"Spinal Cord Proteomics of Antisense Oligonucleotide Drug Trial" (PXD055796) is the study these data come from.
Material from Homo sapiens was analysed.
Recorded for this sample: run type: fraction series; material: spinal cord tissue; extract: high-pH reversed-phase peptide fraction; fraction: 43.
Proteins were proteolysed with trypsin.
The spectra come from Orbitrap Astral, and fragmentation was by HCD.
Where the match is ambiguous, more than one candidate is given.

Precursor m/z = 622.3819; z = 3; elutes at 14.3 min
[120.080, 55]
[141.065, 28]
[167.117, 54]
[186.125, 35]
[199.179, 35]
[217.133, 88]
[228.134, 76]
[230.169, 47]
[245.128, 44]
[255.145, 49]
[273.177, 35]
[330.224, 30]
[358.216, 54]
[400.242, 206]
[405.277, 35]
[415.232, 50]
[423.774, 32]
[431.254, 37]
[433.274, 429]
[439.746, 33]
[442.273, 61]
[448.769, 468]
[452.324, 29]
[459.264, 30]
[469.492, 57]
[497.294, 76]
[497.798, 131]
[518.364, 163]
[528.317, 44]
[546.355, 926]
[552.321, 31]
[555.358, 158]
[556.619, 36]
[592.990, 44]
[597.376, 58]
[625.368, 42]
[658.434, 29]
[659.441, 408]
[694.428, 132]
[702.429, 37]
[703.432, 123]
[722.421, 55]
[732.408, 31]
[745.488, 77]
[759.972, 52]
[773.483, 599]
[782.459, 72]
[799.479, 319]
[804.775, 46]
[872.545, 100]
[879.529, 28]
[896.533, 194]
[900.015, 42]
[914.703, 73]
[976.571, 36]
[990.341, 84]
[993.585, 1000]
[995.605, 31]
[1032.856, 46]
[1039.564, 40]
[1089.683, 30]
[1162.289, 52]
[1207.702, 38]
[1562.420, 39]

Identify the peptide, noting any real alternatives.
  [TMTpro]-GALINVPPPFLGLPR	almost certain, 99%

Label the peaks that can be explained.
y9+ at 993.585, b3+ at 546.355, b5+ at 773.483, y8++ at 448.769, b2+ at 433.274, b4+ at 659.441, y7+ at 799.479, y7++ at 400.242, y8+ at 896.533, a3+ at 518.364, y5+ at 555.358, b6+ at 872.545, internal PF-CO at 217.133, a5+ at 745.488, internal IN at 228.134, y9++ at 497.294, y7-NH3+ at 782.459, y4+ at 442.273, imm(F) at 120.080, internal PFLG at 415.232, y2-NH3+ at 255.145, internal PFLGL at 528.317, internal PF at 245.128, internal PPFLGL at 625.368, y6+ at 702.429, y9-NH3+ at 976.571, a2+ at 405.277

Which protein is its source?
Valine--tRNA ligase (VARS1, P26640), residues 619 to 633.

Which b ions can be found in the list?
b2, b3, b4, b5 and b6.

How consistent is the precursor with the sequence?
We calculate m/z 622.3826, so the error is -1.1 ppm.

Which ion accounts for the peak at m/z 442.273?
m/z 442.273 represents y4+, namely the last 4 residues (GLPR), charge 1+.